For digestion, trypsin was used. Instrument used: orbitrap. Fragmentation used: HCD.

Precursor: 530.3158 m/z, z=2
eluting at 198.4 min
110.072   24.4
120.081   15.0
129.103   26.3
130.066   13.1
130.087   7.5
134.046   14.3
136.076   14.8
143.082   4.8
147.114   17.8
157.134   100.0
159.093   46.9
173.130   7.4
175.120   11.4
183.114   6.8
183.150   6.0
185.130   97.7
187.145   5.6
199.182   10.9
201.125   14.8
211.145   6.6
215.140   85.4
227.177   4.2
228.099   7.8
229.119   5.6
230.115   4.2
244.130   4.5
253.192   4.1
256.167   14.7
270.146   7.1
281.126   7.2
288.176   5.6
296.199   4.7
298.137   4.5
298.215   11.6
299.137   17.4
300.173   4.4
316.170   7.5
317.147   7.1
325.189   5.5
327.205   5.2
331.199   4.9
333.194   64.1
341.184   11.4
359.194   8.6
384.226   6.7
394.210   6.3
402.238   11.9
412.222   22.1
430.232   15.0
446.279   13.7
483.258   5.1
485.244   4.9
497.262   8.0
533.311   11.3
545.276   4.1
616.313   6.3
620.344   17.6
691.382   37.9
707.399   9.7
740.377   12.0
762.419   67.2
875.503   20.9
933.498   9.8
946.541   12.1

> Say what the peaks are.
147.114 -> y(1) | 333.194 -> y(2) | 446.279 -> y(3) | 533.311 -> y(4) | 620.344 -> y(5) | 691.382 -> y(6) | 762.419 -> y(7) | 875.503 -> y(8) | 946.541 -> y(9) | 185.130 -> b(2) | 298.215 -> b(3) | 129.103 -> y(1)-18 | 130.087 -> y(1)-17 | 316.170 -> y(2)-17 | 157.134 -> a(2) | 143.082 -> AA internal | 173.130 -> SL-28 internal | 183.114 -> SL-18 internal | 201.125 -> SL internal | 230.115 -> AAS internal | 256.167 -> AIA internal | 300.173 -> LW internal | 317.147 -> AASS internal | 327.205 -> AIAA internal | 359.194 -> ASSL internal | 159.093 -> imm(W)

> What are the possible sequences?
LAIAASSLWK
P(correct): 99%

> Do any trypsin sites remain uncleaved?
No, none.